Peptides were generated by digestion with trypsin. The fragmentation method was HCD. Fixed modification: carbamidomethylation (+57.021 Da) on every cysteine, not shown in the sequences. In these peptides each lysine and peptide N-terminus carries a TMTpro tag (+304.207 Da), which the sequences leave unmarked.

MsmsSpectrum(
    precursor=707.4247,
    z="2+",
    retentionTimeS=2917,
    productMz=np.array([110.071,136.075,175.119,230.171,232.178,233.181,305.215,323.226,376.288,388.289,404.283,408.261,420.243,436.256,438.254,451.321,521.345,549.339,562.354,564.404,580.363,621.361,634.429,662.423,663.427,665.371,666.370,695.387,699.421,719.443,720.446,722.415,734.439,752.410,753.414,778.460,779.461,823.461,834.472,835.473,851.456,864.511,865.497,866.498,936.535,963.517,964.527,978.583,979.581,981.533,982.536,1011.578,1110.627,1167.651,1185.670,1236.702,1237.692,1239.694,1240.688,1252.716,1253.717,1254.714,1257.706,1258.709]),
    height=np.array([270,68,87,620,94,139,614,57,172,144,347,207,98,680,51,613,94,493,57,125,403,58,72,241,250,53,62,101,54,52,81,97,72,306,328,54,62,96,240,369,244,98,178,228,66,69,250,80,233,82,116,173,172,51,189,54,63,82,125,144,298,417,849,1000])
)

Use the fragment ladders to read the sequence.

For precursor m/z 707.4247 and charge 2+: neutral mass 1412.835 Da.

y fragments, read from the C-terminus, starting with one water and one proton (19.018):
y1 451.321: +432.303 = K(+304.21)
y2 580.363: +129.042 = E
y3 695.387: +115.024 = D
y4 752.410: +57.023 = G
y5 865.497: +113.087 = L/I
y6 978.583: +113.086 = L/I
Delta mass, final y ion to intact peptide (MH+): 435.26 = M with the terminal +304.21

b series, read from the N-terminus, beginning at a proton (1.007):
b1 436.256: +435.249 = M with the terminal +304.21
b2 549.339: +113.083 = L/I
b3 662.423: +113.084 = L/I
b4 719.443: +57.020 = G
b5 834.472: +115.029 = D
b6 963.517: +129.045 = E
Gap between the last b ion and the whole peptide (MH+, less water): 432.31 = K(+304.21)

Match: MLLGDEK, calculated mass 1412.819 Da. Caveat: nothing in these steps tells L from I.

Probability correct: 90%
Fragment annotation: 451.321: y1 | 580.363: y2 | 695.387: y3 | 752.410: y4 | 865.497: y5 | 978.583: y6 | 436.256: b1 | 549.339: b2 | 662.423: b3 | 719.443: b4 | 834.472: b5 | 963.517: b6 | 562.354: y2-H2O | 408.261: a1 | 521.345: a2 | 634.429: a3 | 305.215: whole tag